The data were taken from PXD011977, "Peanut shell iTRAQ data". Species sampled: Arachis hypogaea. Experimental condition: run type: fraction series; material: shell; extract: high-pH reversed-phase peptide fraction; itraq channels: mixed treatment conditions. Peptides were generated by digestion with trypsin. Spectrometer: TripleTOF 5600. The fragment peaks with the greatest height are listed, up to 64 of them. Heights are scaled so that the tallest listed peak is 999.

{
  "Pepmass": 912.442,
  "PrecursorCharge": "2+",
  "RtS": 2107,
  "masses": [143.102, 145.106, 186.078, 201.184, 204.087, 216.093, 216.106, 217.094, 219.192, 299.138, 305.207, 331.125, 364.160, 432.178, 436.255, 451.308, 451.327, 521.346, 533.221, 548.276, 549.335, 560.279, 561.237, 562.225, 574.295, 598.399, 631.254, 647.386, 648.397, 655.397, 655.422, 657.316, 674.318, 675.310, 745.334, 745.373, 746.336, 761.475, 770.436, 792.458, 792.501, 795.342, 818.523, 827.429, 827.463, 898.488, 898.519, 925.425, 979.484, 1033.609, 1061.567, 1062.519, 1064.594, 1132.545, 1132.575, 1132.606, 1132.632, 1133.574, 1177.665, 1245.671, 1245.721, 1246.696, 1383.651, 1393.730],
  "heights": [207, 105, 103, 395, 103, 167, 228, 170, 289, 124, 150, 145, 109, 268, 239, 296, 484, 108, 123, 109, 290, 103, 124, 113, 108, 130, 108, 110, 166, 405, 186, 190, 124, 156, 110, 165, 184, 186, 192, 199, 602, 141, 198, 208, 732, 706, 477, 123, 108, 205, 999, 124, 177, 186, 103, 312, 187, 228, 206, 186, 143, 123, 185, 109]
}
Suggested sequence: TNTDFLAYAGDGFK[+304.2054]
Estimated probability: 99%
Calculated mass: 1822.9044 Da
Share of listed intensity explained: 40%
Bond coverage: 10 of 13
Source protein: 23 kDa subunit of oxygen evolving system of photosystem II (Ahy_A07g031437, A0A445C3V2)
Protein's organism: Arachis hypogaea
Neutral mass: 1822.869 Da
Order taken from the database: T1-D4
Peak identities: 299.14 (b3-H2O), 331.13 (internal NTD), 432.18 (b4), 451.33 (y1), 561.24 (b5-H2O), 562.23 (b5-NH3), 598.40 (y2), 655.40 (y3), 674.32 (b6-H2O), 675.31 (b6-NH3), 745.37 (y11-H2O++), 746.34 (b7-NH3), 770.44 (y4), 827.46 (y5), 898.49 (y6), 1061.57 (y7), 1132.61 (y8), 1245.67 (y9)